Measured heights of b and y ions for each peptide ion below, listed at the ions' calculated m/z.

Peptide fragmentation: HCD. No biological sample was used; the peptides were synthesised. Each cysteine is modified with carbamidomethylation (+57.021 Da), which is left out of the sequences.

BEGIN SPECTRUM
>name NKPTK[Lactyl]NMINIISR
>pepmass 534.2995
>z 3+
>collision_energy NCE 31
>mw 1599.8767
Ion m/z|Relative|ion
175.12|700|y1
221.13|50|b4++
243.15|179|b2
244.66|101|y4++
262.15|143|y2
375.24|367|y3
378.21|151|b6++
443.73|59|b7++
488.32|185|y4
500.27|166|b8++
602.36|1000|y5
641.36|27|b5
679.88|42|y11++
715.45|268|y6
755.40|122|b6
846.49|57|y7
886.45|270|b7
END SPECTRUM

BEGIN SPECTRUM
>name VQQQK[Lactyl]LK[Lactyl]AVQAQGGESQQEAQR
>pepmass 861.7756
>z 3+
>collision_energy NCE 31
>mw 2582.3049
Ion m/z|Relative|ion
175.12|344|y1
228.13|249|b2
303.18|199|y2
356.19|81|b3
374.21|262|y3
380.19|119|y6++
399.23|60|b6++
484.25|101|b4
488.23|13|y8++
499.29|305|b7++
516.74|5|y9++
534.81|211|b8++
609.28|52|y11++
631.32|179|y5
644.80|83|y12++
684.37|338|b5
708.83|72|y13++
758.36|53|y14++
759.37|75|y6
797.45|359|b6
804.94|24|b14++
846.41|368|y7
893.94|37|y16++
975.45|109|y8
997.57|198|b7
1032.47|307|y9
1068.60|146|b8
1089.49|1000|y10
1167.67|94|b9
1217.55|235|y11
1288.59|429|y12
1295.73|14|b10
1366.77|8|b11
1416.65|103|y13
END SPECTRUM

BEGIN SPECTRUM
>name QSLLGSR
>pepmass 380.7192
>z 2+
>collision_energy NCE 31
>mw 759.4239
Ion m/z|Relative|ion
175.12|527|y1
216.10|157|b2
216.63|10|y4++
262.15|71|y2
319.17|1000|y3
329.18|79|b3
432.26|592|y4
545.34|331|y5
632.37|161|y6
END SPECTRUM

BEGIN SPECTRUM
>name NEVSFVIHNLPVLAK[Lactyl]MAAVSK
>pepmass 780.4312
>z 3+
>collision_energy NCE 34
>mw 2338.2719
Ion m/z|Relative|ion
147.11|702|y1
234.14|517|y2
244.09|1000|b2
333.21|193|y3
343.16|625|b3
404.25|344|y4
475.29|377|y5
606.33|255|y6
676.33|114|b6
806.44|174|y7
877.48|372|y8
990.57|243|y9
1153.60|187|b10
1186.69|169|y11
END SPECTRUM

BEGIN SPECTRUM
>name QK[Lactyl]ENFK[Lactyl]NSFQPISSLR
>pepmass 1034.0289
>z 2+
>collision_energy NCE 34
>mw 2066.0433
Ion m/z|Relative|ion
175.12|574|y1
288.20|48|y2
329.18|190|b2
375.24|97|y3
462.27|148|y4
474.27|75|y8++
672.40|623|y6
719.34|36|b5
800.46|132|y7
947.53|99|y8
1034.56|1000|y9
1148.61|358|y10
1348.72|240|y11
1495.79|90|y12
1609.83|99|y13
1738.88|71|y14
END SPECTRUM

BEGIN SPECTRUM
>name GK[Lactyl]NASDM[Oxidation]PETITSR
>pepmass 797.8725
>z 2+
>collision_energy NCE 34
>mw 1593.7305
Ion m/z|Relative|ion
175.12|132|y1
258.14|508|b2
262.15|72|y2
363.20|354|y3
372.19|296|b3
402.22|37|y7++
443.22|181|b4
475.73|17|y8++
476.28|156|y4
577.33|226|y5
706.37|60|y6
792.32|28|b7
803.43|1000|y7
950.46|183|y8
1065.49|156|y9
1152.52|332|y10
1223.56|148|y11
1337.60|190|y12
END SPECTRUM